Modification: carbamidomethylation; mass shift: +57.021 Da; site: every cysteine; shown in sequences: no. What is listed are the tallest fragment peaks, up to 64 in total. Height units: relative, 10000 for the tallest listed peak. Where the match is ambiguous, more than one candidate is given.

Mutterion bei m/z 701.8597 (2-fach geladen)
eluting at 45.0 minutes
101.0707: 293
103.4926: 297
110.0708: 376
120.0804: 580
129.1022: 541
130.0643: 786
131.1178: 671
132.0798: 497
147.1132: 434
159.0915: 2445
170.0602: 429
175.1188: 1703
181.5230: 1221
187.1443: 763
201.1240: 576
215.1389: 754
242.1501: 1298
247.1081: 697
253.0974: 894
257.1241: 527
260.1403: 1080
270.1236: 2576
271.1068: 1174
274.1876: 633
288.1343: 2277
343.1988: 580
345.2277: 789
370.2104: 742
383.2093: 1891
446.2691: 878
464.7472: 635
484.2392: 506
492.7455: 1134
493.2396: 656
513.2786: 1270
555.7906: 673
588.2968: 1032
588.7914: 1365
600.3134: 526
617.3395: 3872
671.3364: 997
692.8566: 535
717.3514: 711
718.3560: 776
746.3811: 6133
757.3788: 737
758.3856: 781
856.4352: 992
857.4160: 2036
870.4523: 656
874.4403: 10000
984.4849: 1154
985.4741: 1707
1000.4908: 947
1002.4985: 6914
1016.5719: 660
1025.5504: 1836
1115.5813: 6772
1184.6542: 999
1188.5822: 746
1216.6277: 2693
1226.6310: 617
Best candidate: WTLQQEGNTAVR
P(correct): 99%
PTMs: none | Elemental formula: C60H95N19O20 | Calculated monoisotopic mass: 1401.7001 Da | Matched intensity: 72% | Bonds covered: 10 of 11 | Protein match: Ribosome recycling factor protein (TGME49_216530, S8ETD3) | Organism: Toxoplasma gondii | Order not shown by the fragments: G7-N8
Fragment annotation: 874.4403 (y8), 1002.4985 (y9), 1115.5813 (y10), 746.3811 (y7), 617.3395 (y6), 1216.6277 (y11), 270.1236 (b2-H2O), 159.0915 (imm. W), 288.1343 (b2), 857.4160 (y8-NH3), 383.2093 (b3-H2O), 985.4741 (y9-NH3), 175.1188 (y1), 242.1501 (internal-LQ), 984.4849 (y9-H2O), 492.7455 (y9-H2O++), 260.1403 (a2), 856.4352 (y8-H2O), 446.2691 (y4), 345.2277 (y3), 187.1443 (internal-TL-CO), 215.1389 (internal-TL), 370.2104 (internal-LQQ), 493.2396 (y9-NH3++), 274.1876 (y2), 343.1988 (internal-TLQ), 692.8566 (p-H2O++), 257.1241 (internal-QQ), 600.3134 (y6-NH3), 101.0707 (imm. Q)

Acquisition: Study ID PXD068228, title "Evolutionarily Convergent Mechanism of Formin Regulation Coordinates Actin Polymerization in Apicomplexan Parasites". Taxonomy: Toxoplasma gondii ME49. Recorded for this sample: strain: ME49; extract: in-gel tryptic digest. Protease for the digest: trypsin. For these measurements the instrument was Orbitrap Eclipse.